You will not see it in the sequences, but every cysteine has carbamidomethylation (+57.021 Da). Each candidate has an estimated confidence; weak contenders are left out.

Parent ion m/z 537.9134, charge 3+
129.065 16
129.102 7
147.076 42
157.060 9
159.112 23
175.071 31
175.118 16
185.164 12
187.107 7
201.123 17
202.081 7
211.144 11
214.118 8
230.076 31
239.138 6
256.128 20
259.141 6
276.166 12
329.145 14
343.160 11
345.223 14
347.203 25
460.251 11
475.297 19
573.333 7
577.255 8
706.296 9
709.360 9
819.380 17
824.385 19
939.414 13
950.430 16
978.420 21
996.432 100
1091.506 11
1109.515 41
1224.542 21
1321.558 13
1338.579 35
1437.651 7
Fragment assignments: no assignments
Candidate peptides: none found
Neutral mass: 1610.718 Da

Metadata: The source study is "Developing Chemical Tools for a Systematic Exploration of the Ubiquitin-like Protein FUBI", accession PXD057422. Organism(s): Homo sapiens. Sample conditions: strain: HEK293T; material: cell lysate pulldown; extract: neutravidin affinity pulldown. The proteins underwent trypsin digestion. Instrument of acquisition: Orbitrap Exploris 480. Fragments with a clear isotope pattern were recalculated as singly charged ions.